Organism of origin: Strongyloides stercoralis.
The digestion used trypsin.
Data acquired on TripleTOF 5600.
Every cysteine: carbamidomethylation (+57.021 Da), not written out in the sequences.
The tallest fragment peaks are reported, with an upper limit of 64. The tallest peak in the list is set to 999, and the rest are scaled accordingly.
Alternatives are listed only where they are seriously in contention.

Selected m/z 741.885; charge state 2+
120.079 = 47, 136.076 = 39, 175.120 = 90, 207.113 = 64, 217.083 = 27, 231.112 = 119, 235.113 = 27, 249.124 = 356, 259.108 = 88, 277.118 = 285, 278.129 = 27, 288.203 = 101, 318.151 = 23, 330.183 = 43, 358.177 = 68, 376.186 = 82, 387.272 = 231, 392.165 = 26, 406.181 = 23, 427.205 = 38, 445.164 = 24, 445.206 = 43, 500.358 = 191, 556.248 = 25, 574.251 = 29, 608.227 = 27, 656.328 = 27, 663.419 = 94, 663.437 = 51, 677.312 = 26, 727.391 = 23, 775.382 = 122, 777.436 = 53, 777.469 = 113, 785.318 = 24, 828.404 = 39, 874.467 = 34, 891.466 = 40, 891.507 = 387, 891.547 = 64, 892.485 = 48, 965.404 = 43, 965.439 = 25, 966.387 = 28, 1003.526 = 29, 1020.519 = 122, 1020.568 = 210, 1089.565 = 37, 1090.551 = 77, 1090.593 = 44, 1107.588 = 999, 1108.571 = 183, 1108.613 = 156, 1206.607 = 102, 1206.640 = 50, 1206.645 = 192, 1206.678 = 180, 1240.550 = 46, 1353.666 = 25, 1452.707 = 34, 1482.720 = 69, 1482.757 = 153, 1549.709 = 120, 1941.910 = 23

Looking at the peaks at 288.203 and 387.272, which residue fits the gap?
The residue mass of valine (V) is 99.068, which matches the gap of 99.069.

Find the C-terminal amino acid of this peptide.
Residue: arginine (R).

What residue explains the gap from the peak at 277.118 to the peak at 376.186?
Measured gap 99.068 versus residue mass 99.068: a match to valine (V).

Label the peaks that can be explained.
{"175.120": "y_1 +R", "288.203": "y_2 +I", "387.272": "y_3 +V", "500.358": "y_4 +I", "663.419": "y_5 +Y", "777.469": "y_6 +N", "891.507": "y_7 +N", "1107.588": "y_9 +SE", "1206.645": "y_10 +V", "277.118": "b_2 +EF", "376.186": "b_3 +V", "874.467": "y_7-NH3", "1003.526": "y_8-NH3", "1089.565": "y_9-H2O", "1090.551": "y_9-NH3", "259.108": "b_2-H2O", "358.177": "b_3-H2O", "445.206": "b_4-H2O", "574.251": "b_5-H2O", "965.404": "b_8-H2O", "966.387": "b_8-NH3", "249.124": "a_2", "1482.757": "parent", "217.083": "internal SE", "120.079": "imm F", "136.076": "imm Y"}

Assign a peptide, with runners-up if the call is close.
EFVSENNYIVIR
Posterior probability: 99%

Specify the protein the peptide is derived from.
Metalloendopeptidase (A0AAF5DCX8), residues 2055 to 2066 (shared; other genes: 3).